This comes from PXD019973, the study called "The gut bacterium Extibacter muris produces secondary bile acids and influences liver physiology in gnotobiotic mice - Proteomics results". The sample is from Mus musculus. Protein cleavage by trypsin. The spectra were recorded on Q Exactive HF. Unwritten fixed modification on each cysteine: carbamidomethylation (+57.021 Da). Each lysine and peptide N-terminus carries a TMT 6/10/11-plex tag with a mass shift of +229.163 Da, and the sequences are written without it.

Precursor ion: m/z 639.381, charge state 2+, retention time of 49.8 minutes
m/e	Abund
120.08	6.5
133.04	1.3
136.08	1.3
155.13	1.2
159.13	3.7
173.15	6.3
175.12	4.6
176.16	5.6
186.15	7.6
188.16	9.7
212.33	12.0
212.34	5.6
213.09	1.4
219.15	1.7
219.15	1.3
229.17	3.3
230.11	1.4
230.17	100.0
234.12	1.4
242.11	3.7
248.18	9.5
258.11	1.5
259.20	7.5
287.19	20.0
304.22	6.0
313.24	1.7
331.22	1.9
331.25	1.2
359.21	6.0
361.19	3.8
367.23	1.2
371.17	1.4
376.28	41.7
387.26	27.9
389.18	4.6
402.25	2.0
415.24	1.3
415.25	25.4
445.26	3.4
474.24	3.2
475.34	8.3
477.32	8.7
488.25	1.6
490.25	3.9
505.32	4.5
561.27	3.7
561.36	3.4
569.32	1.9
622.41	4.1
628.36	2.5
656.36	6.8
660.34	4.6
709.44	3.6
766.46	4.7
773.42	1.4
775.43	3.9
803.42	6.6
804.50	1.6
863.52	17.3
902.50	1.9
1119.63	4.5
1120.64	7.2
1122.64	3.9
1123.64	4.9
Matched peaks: y1 +K = 376.28; y2 +V = 475.34; y3 +F = 622.41; y4 +S = 709.44; y5 +G = 766.46; y6 +P = 863.52; b1 +G = 287.19; b2 +Q = 415.25; b4 +PG = 569.32; b5 +S = 656.36; b6 +F = 803.42; b7 +V = 902.50; a1 = 259.20; a2 = 387.26; a5 = 628.36; a6 = 775.43; internal-PGS = 242.11; internal-PGSF = 389.18; internal-PGSFV = 488.25; imm. F = 120.08; intact tag = 230.17
Candidate sequences:
- GQPGSFVK: 90%
Modified residues: only the fixed ones
Molecular formula: C53[13C]8H98N12[15N]2O15
Cleavages seen: 7 of 7
From protein: Na(+)/H(+) exchange regulatory cofactor NHE-RF3 (Pdzk1, Q9JIL4)
Residues: 397-404
Precursor neutral mass: 1276.747 Da